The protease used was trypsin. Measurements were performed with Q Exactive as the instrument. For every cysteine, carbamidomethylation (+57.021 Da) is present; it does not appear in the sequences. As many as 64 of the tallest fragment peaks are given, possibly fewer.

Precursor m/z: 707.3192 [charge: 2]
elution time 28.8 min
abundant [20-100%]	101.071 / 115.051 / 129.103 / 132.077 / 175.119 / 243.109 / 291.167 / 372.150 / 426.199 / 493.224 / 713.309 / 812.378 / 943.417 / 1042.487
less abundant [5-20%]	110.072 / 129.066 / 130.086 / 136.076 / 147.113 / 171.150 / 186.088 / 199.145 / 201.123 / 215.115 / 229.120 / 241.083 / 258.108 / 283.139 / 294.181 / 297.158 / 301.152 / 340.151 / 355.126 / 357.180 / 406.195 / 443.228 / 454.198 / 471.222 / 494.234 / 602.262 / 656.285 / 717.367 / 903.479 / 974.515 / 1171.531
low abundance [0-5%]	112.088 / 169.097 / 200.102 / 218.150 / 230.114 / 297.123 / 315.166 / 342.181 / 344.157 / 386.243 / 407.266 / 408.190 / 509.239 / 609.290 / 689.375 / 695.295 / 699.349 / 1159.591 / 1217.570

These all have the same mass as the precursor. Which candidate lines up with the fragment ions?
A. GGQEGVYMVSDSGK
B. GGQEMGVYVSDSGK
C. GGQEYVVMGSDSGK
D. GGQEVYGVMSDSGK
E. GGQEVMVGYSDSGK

Option: E; peptide: GGQEVMVGYSDSGK.

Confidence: near certain
Matched peaks:
immonium Q	101.071
b2	115.051
y1-H2O	129.103
y1-NH3	130.086
immonium Y	136.076
y1	147.113
internal-GQ	186.088
internal-EV-CO	201.123
a3	215.115
internal-EV	229.120
internal-QE-CO	230.114
b3	243.109
internal-QE	258.108
y3	291.167
a4	344.157
b4-NH3	355.126
b4	372.150
y4	406.195
a5	443.228
b5-NH3	454.198
b5	471.222
y5	493.224
b6	602.262
y6	656.285
y7-H2O	695.295
y7	713.309
y8	812.378
y9	943.417
y10	1042.487
y11	1171.531